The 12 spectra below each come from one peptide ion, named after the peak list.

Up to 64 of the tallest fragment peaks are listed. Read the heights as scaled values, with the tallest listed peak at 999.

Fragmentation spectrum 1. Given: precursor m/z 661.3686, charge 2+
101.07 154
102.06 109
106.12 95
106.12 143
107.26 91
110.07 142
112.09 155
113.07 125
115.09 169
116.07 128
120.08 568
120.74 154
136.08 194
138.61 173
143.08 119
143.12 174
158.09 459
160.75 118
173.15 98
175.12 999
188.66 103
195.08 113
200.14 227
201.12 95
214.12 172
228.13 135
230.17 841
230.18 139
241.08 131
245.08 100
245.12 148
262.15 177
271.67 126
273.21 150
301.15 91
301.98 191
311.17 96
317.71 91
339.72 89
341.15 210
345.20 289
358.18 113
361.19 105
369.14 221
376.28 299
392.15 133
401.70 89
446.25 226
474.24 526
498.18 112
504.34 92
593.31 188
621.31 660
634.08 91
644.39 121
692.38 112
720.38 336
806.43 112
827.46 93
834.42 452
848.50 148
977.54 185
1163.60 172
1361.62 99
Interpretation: [TMT6plex]-DEFVNLISR
Assignment confidence: 99%
Marked peaks:
imm. E	102.06
imm. R-NH3	112.09
imm. F	120.08
y1-NH3	158.09
y1	175.12
internal NL-CO	200.14
internal IS	201.12
internal VN	214.12
internal NL	228.13
tag ion	230.17
y2-NH3	245.12
y2	262.15
b1	345.20
internal FVN	361.19
a2	446.25
b2	474.24
a3	593.31
b3	621.31
a4	692.38
b4	720.38
a5	806.43
b5	834.42
y7	848.50
y8	977.54

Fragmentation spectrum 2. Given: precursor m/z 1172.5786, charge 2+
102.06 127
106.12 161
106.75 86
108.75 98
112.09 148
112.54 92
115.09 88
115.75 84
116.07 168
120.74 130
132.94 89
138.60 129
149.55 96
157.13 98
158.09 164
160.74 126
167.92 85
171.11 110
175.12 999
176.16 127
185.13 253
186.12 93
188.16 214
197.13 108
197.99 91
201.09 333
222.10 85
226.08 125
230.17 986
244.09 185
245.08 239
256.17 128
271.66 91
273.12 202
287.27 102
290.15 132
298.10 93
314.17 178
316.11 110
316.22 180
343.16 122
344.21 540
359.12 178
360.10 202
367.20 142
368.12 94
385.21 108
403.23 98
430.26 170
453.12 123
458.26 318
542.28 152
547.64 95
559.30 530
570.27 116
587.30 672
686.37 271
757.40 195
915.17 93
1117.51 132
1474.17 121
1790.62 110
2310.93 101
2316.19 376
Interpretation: [TMT6plex]-NNEVAEDDENVVALAEIDR
Assignment confidence: 90%
Marked peaks:
imm. E	102.06
imm. R-NH3	112.09
y1-NH3	158.09
y1	175.12
tag ion	230.17
internal ALA	256.17
y2-NH3	273.12
y2	290.15
internal AED-H2O	298.10
internal LAE	314.17
internal AED	316.11
a1	316.22
internal NEV	343.16
b1	344.21
internal DEN	359.12
internal EDD	360.10
internal ALAE	385.21
y3	403.23
a2	430.26
b2	458.26
a3	559.30
b3-NH3	570.27
b3	587.30
b4	686.37
b5	757.40

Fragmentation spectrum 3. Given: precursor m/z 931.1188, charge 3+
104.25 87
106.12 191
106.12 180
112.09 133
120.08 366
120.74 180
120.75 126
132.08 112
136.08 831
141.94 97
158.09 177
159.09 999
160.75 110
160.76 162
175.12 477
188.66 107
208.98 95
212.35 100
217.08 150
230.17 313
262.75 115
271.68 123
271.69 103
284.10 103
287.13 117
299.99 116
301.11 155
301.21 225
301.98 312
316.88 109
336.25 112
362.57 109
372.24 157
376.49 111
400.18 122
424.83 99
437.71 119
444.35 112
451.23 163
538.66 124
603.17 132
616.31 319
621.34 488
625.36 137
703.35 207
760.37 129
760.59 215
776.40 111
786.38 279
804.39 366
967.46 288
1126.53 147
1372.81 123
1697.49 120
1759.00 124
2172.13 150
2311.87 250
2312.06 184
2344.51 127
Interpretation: [TMT6plex]-AAEDSTYASEWFQLLNDAVFER
Assignment confidence: 90%
Marked peaks:
imm. R-NH3	112.09
imm. F	120.08
imm. Y	136.08
y1-NH3	158.09
imm. W	159.09
y1	175.12
internal SE	217.08
tag ion	230.17
y2-NH3	287.13
internal NDA	301.11
b1	301.21
b2	372.24
internal NDAV	400.18
y3	451.23
b4	616.31
y5	621.34
b5	703.35
a6	776.40
b6-H2O	786.38
b6	804.39
b7	967.46

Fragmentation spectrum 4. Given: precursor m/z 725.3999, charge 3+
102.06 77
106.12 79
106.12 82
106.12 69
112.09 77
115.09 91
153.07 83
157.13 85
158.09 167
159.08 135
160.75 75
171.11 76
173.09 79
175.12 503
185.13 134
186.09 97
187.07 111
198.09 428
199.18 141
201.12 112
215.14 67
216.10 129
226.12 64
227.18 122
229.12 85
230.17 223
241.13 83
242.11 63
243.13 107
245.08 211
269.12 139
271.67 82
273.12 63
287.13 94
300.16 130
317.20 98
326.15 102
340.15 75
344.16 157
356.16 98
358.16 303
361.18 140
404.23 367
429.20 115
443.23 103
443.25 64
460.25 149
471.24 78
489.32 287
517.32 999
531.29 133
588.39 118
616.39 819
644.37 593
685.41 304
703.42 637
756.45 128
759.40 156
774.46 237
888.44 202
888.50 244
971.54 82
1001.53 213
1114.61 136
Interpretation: [TMT6plex]-SSIVSANTAIIEDIAVGER
Assignment confidence: 99%
Marked peaks:
imm. E	102.06
imm. R-NH3	112.09
internal AI-CO	157.13
y1-NH3	158.09
internal SA	159.08
internal AV	171.11
internal TA	173.09
y1	175.12
internal AI	185.13
internal AN	186.09
internal GE	187.07
internal NT-H2O	198.09
internal II-CO	199.18
internal SI	201.12
internal IE-CO	215.14
internal NT	216.10
internal II	227.18
internal DI	229.12
tag ion	230.17
internal IE	243.13
internal ED	245.08
internal SAN	273.12
y2-NH3	287.13
internal DIA	300.16
b1	317.20
internal IED-H2O	340.15
y3-NH3	344.16
internal IED	358.16
y3	361.18
b2	404.23
internal EDIA	429.20
y4-NH3	443.23
y4	460.25
internal IIED	471.24
a3	489.32
b3	517.32
y5	531.29
a4	588.39
b4	616.39
y6	644.37
b5-H2O	685.41
b5	703.42
b6-H2O	756.45
y7	759.40
b6	774.46
y8	888.44
b7	888.50
b8-H2O	971.54
y9	1001.53
y10	1114.61

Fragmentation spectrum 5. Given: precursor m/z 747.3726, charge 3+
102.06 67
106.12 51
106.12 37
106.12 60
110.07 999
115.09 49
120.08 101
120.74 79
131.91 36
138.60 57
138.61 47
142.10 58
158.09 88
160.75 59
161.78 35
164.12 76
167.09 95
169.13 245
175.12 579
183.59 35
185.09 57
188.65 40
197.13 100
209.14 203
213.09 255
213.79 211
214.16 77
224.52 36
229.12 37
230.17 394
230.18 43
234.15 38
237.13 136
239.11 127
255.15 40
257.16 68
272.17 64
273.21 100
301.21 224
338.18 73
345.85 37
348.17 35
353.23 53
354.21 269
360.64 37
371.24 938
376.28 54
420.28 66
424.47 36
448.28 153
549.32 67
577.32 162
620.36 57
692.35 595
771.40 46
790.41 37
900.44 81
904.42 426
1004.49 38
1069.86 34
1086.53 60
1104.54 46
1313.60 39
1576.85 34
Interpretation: [TMT6plex]-AFEDPDVTHVEGEVDPVR
Assignment confidence: 99%
Marked peaks:
imm. E	102.06
imm. H	110.07
imm. F	120.08
y1-NH3	158.09
internal PV-CO	169.13
y1	175.12
internal DP-CO	185.09
internal PV	197.13
internal HV-CO	209.14
internal DP	213.09
internal VE	229.12
tag ion	230.17
internal HV	237.13
internal TH	239.11
y2-NH3	257.16
a1	273.21
b1	301.21
internal VTH	338.18
y3-H2O	353.23
y3-NH3	354.21
y3	371.24
a2	420.28
b2	448.28
a3	549.32
b3	577.32
b4	692.35
y7	771.40
y8	900.44
b6	904.42
b8-H2O	1086.53
b8	1104.54

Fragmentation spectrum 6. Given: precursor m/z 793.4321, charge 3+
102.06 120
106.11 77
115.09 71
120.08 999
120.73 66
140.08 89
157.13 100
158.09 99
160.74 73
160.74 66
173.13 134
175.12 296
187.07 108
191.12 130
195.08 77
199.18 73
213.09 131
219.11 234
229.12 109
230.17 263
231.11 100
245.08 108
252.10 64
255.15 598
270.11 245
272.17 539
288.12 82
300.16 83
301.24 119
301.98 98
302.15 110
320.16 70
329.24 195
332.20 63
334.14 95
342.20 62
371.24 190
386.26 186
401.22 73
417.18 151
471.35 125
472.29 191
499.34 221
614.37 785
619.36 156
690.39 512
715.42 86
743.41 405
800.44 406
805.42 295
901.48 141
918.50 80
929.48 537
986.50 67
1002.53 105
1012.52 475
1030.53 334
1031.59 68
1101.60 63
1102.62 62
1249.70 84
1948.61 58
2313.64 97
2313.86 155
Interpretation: [TMT6plex]-VGLDEGETVFALIDAFTVPR
Assignment confidence: 99%
Marked peaks:
imm. E	102.06
imm. F	120.08
y1-NH3	158.09
y1	175.12
internal EG	187.07
internal FA-CO	191.12
internal FA	219.11
internal LD	229.12
tag ion	230.17
internal DE	245.08
y2-NH3	255.15
internal GET-H2O	270.11
y2	272.17
internal GET	288.12
internal IDA	300.16
a1	301.24
internal AFT-H2O	302.15
internal AFT	320.16
b1	329.24
internal FAL	332.20
internal DAF	334.14
internal LID	342.20
y3	371.24
b2	386.26
a3	471.35
y4	472.29
b3	499.34
b4	614.37
y5	619.36
y6	690.39
a5	715.42
b5	743.41
b6	800.44
y7	805.42
y8-NH3	901.48
y8	918.50
b7	929.48
a8	1002.53
b8-H2O	1012.52
b8	1030.53
y9	1031.59
y10	1102.62
y11	1249.70

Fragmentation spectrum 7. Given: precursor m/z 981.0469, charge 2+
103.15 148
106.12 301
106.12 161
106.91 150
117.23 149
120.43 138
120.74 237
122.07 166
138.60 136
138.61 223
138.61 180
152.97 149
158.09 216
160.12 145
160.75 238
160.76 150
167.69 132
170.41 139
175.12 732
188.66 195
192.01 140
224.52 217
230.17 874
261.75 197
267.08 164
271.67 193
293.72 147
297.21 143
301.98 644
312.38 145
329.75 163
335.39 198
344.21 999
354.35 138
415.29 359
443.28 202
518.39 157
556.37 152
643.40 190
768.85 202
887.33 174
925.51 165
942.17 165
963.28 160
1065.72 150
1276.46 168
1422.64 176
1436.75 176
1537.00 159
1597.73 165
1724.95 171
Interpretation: [TMT6plex]-NVLSTTASSVNALIADR
Assignment confidence: 90%
Marked peaks:
y1-NH3	158.09
y1	175.12
tag ion	230.17
b1	344.21
a2	415.29
b2	443.28
b3	556.37
b4	643.40

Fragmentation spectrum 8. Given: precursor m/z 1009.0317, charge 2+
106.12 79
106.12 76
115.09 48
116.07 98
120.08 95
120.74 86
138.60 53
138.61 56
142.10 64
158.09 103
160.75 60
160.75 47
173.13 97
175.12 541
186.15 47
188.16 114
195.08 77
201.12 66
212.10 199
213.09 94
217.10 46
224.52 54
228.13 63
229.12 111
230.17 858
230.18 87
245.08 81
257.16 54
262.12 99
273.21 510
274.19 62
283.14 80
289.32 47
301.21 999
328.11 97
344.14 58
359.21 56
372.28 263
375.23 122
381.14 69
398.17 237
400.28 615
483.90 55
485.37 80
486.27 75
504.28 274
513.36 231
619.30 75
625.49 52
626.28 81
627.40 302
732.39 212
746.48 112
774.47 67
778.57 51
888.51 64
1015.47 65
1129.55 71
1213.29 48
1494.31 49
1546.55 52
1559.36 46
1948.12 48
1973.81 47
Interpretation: [TMT6plex]-AVINFNPNADLDETVR
Assignment confidence: 99%
Marked peaks:
imm. F	120.08
y1-NH3	158.09
internal TV-CO	173.13
y1	175.12
internal TV	201.12
internal NP	212.10
internal IN	228.13
internal DL	229.12
tag ion	230.17
internal DE	245.08
y2-NH3	257.16
internal NF	262.12
a1	273.21
y2	274.19
internal PNA	283.14
b1	301.21
internal DLD	344.14
a2	372.28
y3	375.23
internal PNAD	398.17
b2	400.28
a3	485.37
y4-H2O	486.27
y4	504.28
b3	513.36
y5	619.30
internal PNADLD	626.28
b4	627.40
y6	732.39
a5	746.48
b5	774.47
b6	888.51
y9-NH3	1015.47
y10	1129.55

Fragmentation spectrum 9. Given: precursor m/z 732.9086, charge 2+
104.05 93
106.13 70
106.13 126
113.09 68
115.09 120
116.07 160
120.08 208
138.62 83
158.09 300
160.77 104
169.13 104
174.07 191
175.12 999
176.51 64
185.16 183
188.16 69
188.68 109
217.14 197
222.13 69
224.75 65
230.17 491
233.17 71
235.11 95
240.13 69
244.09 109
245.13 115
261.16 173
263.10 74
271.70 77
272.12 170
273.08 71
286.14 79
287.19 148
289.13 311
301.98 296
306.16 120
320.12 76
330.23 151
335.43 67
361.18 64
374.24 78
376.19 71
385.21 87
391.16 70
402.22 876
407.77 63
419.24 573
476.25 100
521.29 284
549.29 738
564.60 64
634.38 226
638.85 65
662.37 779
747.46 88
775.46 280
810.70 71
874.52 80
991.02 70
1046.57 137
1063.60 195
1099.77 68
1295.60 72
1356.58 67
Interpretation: [TMT6plex]-GDFILVGDLMR
Assignment confidence: 99%
Marked peaks:
imm. M	104.05
imm. F	120.08
y1-NH3	158.09
y1	175.12
internal LM-CO	217.14
tag ion	230.17
internal FI-CO	233.17
internal DF-CO	235.11
internal LM	245.13
internal FI	261.16
internal DF	263.10
internal VGD	272.12
internal GDL	286.14
b1	287.19
y2-NH3	289.13
y2	306.16
internal FIL	374.24
internal DFI	376.19
internal LVGD	385.21
b2	402.22
y3	419.24
a3	521.29
b3	549.29
a4	634.38
b4	662.37
a5	747.46
b5	775.46
b6	874.52
b8	1046.57
y9	1063.60

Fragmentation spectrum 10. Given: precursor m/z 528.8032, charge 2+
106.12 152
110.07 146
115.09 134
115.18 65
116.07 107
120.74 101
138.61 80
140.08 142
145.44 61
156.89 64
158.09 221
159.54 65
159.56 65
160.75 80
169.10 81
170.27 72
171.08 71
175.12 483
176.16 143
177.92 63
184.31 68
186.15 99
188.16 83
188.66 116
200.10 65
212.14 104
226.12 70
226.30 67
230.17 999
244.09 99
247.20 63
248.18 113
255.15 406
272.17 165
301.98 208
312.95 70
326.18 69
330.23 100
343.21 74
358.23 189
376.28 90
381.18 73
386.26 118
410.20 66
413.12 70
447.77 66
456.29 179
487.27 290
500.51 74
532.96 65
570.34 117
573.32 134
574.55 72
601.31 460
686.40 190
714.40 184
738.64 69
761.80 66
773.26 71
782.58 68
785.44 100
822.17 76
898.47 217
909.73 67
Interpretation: [TMT6plex]-QENLAPR
Assignment confidence: 99%
Marked peaks:
y1-NH3	158.09
y1	175.12
tag ion	230.17
y2-NH3	255.15
y2	272.17
y3-NH3	326.18
a1	330.23
y3	343.21
b1	358.23
y4	456.29
b2	487.27
y5	570.34
a3	573.32
b3	601.31
a4	686.40
b4	714.40
b5	785.44

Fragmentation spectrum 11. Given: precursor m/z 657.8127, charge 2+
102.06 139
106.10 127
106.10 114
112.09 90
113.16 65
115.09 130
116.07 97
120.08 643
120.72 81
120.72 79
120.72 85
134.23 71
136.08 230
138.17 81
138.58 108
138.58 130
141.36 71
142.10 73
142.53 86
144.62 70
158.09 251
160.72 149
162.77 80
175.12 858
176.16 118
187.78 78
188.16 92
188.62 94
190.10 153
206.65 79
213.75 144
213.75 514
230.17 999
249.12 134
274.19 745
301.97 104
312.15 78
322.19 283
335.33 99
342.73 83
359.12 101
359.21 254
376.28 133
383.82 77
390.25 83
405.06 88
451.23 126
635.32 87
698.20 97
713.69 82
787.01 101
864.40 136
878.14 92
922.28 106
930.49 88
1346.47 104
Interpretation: [TMT6plex]-EFENDEFR
Assignment confidence: 98%
Marked peaks:
imm. E	102.06
imm. R-NH3	112.09
imm. F	120.08
y1-NH3	158.09
y1	175.12
tag ion	230.17
y2	322.19
internal END	359.12
b1	359.21
y3	451.23
b3	635.32
b5	864.40

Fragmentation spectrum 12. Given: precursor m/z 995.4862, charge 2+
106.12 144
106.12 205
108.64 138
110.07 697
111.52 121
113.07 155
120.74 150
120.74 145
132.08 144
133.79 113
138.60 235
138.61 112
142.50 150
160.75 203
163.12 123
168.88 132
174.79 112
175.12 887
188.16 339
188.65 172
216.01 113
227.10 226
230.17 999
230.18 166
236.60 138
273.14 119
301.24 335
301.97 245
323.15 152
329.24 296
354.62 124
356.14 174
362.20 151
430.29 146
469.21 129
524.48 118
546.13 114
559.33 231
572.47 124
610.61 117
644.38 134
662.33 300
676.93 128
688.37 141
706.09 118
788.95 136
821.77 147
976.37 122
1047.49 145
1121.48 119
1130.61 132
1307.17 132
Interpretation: [TMT6plex]-VTEEPEEVADLQMDR
Assignment confidence: 90%
Marked peaks:
y1	175.12
tag ion	230.17
a1	301.24
b1	329.24
internal EEP	356.14
b2	430.29
b3	559.33
y5	662.33
b4	688.37

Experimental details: The sample analysed here came from Drosophila melanogaster. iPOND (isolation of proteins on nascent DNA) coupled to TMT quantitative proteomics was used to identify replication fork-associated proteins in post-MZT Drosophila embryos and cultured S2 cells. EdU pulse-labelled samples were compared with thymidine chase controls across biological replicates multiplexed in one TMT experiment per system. Conditions of this sample: material: whole embryos; time: 3-5 h after egg laying (post-MZT); extract: iPOND streptavidin pull-down of EdU-labelled nascent chromatin; multiplexed conditions: EdU pulse and thymidine chase replicates. Digestion protease: trypsin. MS2 fragmentation method: HCD.